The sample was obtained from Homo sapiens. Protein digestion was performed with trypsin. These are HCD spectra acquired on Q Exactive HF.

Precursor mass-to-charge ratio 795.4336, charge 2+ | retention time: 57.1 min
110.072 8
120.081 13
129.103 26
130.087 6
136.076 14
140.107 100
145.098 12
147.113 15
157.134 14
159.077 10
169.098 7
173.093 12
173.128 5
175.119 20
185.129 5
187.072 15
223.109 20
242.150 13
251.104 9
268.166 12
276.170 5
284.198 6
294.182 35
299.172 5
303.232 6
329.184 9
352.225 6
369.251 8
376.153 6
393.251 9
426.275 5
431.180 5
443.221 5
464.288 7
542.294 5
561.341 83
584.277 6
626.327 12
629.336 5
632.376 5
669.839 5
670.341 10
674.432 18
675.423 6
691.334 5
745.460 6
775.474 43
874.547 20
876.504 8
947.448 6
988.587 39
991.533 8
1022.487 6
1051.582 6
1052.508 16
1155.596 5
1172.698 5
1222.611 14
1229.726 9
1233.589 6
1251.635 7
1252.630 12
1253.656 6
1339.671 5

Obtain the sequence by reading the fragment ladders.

With m/z 795.4336 and charge 2+, the precursor has a neutral mass of 1588.853 Da.

y ladder (C-terminus first), start = water + proton (19.018):
y1 147.113: +128.095 = K
y2 294.182: +147.069 = F
y3 393.251: +99.069 = V
y4 464.288: +71.037 = A
y5 561.341: +97.053 = P
y6 674.432: +113.091 = L/I
y7 775.474: +101.042 = T
y8 874.547: +99.073 = V
y9 988.587: +114.040 = N
y ion 1172.698: +184.111 = maybe A + L/I; order not shown
y ion 1229.726: +57.028 = G
Mass difference, last y ion to MH+: 360.13 = unidentified residues

Result: [360.13 Da]G[184.111 Da]NVTLPAVFK, incomplete where a mass is shown. Any L could be I.

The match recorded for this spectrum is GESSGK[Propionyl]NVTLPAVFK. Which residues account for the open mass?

GESS accounts for the 360.13 gap (calc. 360.128).
K[Propionyl] accounts for the 184.111 gap (calc. 184.121).
The whole peptide comes to 1588.846 Da, against 1588.853 measured.

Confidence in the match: probable
Fragment matches:
120.081 immonium F
129.103 y1-H2O
130.087 y1-NH3
147.113 y1
159.077 a2
187.072 b2
268.166 int(PAV)
276.170 y2-H2O
294.182 y2
329.184 int(SGK[Propionyl])
393.251 y3
464.288 y4
561.341 y5
674.432 y6
775.474 y7
874.547 y8
988.587 y9
1172.698 y10
1229.726 y11